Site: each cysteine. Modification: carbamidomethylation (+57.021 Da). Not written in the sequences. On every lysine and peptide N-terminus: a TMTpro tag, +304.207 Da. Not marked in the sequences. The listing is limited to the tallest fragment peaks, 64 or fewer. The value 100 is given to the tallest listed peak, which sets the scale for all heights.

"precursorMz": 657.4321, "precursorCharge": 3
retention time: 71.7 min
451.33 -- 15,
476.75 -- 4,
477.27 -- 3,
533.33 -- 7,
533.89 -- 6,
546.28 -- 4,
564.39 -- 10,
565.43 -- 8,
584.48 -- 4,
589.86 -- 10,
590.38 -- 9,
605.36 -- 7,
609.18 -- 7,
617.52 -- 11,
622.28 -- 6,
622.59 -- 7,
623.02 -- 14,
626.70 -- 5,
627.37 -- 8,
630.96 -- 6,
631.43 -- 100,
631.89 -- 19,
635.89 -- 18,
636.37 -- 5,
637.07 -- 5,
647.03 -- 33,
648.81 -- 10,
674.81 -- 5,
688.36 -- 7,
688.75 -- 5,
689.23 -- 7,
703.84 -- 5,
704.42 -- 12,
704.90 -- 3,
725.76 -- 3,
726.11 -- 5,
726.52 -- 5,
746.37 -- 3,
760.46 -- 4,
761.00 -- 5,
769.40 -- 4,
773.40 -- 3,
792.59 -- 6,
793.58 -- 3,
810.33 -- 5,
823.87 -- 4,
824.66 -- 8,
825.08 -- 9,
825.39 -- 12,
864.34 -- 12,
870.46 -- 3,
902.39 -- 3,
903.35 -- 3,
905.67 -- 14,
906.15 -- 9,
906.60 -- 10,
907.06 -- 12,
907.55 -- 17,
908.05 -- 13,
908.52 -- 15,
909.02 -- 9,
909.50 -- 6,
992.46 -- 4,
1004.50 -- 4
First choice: KSQLIEVIK (probable, 90%)
Modified residues: only the fixed ones
Molecular formula: C72[13C]21H163N15[15N]6O23
Monoisotopic mass: 1969.2757 Da
Error: -0.6 ppm
Share of listed intensity explained: 15%
Bonds covered: 6 of 8
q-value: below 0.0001
From protein: Transcription termination factor Rho (rho, A0A291QGB5)
Position in protein: 64-72
Neutral mass: 1969.274 Da
Stretches of unproven order: Q3-L4, E6-V7
Marked peaks: y1 +K at 451.33 | y2 +I at 564.39 | y4 +EV at 792.59 | y5 +I at 905.67 | y8^2+ +SQL at 617.52 | b2 +KS at 824.66 | b5^2+ +QLI at 589.86 | b7^2+ +EV at 704.42 | y4 13C at 793.58

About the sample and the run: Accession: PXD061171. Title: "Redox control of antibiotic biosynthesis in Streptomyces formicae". The sample comes from Streptomyces formicae. Experimental condition: material: whole-cell biomass; medium: SFM agar; time: 5 days growth. Proteins were subjected to digestion with trypsin. Acquisition details: instrument Orbitrap Eclipse, fragmentation CID. Fragments were measured at unit resolution, so match them within 0.5 m/z.